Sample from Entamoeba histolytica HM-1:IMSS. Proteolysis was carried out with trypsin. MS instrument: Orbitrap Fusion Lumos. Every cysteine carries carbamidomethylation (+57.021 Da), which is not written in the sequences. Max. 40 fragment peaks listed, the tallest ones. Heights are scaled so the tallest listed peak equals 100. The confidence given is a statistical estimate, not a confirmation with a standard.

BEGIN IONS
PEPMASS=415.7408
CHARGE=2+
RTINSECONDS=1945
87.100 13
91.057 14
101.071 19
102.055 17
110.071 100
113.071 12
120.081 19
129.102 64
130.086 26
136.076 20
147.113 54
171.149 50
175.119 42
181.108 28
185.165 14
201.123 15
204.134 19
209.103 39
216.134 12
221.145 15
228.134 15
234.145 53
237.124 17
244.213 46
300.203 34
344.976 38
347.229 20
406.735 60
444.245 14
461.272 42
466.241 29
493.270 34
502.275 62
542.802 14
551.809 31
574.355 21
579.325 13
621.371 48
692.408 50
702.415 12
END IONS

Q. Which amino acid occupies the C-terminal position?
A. Lysine, symbol K.

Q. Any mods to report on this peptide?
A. Nope.

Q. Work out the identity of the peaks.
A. 147.11: y1 | 234.15: y2 | 347.23: y3 | 461.27: y4 | 574.36: y5 | 702.42: y7 | 129.10: y1-H2O | 130.09: y1-NH3 | 216.13: y2-H2O | 444.25: y4-NH3 | 466.24: b5-H2O | 579.33: b6-H2O | 101.07: a1 | 406.74: precursor-H2O²⁺

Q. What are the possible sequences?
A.
1. QGALNLSK: 99%

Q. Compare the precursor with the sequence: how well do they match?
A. Calculated m/z 415.7402 implies an error of +1.5 ppm.

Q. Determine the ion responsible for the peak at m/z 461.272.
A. Peak m/z 461.272 -> y4: the last 4 residues (NLSK), charge 1+.